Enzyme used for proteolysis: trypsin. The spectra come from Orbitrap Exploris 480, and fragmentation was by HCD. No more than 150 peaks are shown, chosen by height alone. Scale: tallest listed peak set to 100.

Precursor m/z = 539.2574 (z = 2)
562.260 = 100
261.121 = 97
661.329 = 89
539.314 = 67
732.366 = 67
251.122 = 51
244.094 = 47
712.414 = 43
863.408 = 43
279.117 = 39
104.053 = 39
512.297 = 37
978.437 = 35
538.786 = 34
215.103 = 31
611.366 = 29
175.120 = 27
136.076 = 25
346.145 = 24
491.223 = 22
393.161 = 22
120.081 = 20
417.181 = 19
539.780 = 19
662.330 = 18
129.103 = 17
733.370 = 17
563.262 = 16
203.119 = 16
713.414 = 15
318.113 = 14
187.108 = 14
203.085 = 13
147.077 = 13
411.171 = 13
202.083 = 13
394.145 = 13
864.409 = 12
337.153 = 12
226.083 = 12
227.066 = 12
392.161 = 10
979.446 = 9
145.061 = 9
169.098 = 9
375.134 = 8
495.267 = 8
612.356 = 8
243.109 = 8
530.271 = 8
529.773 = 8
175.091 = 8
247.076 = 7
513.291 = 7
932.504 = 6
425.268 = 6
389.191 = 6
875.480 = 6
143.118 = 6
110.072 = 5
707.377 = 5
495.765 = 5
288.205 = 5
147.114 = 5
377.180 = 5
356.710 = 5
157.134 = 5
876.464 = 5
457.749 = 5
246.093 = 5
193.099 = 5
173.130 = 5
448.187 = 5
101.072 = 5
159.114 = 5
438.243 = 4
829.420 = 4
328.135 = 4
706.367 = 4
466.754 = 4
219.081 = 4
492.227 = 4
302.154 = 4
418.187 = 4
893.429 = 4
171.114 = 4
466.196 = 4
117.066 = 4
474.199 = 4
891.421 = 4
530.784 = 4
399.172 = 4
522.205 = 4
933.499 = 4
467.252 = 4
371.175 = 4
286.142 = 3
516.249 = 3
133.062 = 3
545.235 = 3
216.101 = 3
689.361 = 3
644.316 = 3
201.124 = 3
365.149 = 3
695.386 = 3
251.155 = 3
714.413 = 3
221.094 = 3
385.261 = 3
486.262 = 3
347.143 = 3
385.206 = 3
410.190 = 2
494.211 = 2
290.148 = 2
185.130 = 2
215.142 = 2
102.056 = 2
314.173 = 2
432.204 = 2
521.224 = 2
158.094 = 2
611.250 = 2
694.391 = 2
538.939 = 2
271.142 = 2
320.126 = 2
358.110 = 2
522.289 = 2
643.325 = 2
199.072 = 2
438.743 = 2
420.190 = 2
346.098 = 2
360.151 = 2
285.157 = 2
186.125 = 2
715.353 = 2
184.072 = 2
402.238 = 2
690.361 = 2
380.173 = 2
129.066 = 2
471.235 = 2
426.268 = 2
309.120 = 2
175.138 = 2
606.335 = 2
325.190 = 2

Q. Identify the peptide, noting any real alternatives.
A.
1) VDMAVANSDR (0.99)

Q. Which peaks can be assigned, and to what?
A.
175.120: y(1)+ +R
290.148: y(2)+ +D
377.180: y(3)+ +S
491.223: y(4)+ +N
562.260: y(5)+ +A
661.329: y(6)+ +V
732.366: y(7)+ +A
863.408: y(8)+ +M
432.204: y(8)++
978.437: y(9)+ +D
215.103: b(2)+ +VD
346.145: b(3)+ +M
417.181: b(4)+ +A
516.249: b(5)+ +V
158.094: y(1)-NH3+
360.151: y(3)-NH3+
474.199: y(4)-NH3+
545.235: y(5)-NH3+
328.135: b(3)-H2O+
399.172: b(4)-H2O+
187.108: a(2)+
285.157: internal VAN
302.154: internal MAV
318.113: internal DMA
104.053: imm M
418.187: b(4)+ 13C
492.227: y(4)+ 13C
563.262: y(5)+ 13C
662.330: y(6)+ 13C
733.370: y(7)+ 13C
864.409: y(8)+ 13C
979.446: y(9)+ 13C

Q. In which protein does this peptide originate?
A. Small ribosomal subunit protein uS19 (rpsS, Q72CH6, Nitratidesulfovibrio vulgaris), residues 19 to 28.